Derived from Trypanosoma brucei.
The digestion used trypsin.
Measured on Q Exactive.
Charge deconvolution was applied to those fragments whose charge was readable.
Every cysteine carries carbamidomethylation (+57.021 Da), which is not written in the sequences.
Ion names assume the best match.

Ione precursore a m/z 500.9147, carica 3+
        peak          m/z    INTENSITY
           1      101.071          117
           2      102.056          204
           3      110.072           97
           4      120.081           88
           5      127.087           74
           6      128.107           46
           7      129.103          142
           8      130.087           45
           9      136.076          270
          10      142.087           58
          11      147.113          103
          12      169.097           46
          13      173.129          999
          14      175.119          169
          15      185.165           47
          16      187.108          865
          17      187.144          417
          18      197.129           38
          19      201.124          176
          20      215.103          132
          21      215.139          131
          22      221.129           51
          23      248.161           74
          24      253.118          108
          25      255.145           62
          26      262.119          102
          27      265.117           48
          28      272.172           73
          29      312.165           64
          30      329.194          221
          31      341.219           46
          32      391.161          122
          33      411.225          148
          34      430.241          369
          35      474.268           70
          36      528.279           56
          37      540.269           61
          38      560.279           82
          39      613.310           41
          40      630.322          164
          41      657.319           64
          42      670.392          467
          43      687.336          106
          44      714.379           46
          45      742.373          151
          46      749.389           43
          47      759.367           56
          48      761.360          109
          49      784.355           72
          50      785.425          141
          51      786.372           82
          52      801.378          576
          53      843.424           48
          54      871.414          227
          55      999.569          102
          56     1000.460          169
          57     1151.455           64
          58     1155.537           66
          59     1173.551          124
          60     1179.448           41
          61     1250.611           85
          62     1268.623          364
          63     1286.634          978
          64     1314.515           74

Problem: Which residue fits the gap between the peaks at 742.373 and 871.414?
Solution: It works out to 129.041, which fits glutamate (E) (residue mass 129.043).

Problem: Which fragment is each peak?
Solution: 102.06 -> imm E, 175.12 -> y1, 187.11 -> a2, 215.10 -> b2, 255.15 -> y2-NH3, 272.17 -> y2, 312.17 -> y3-NH3, 329.19 -> y3, 430.24 -> y4, 528.28 -> internal LREE, 630.32 -> y6, 714.38 -> a6, 742.37 -> b6, 759.37 -> y7, 843.42 -> a7, 871.41 -> b7, 1000.46 -> b8, 1173.55 -> y10, 1268.62 -> y11-H2O, 1286.63 -> y11

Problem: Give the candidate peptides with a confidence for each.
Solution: DVLREEEEATGPR (0.99)

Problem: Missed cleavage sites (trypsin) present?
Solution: missed=1; after R4.

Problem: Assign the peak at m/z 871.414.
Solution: The identity of the m/z 871.414 peak is b7: the first 7 residues (DVLREEE), charge 1+.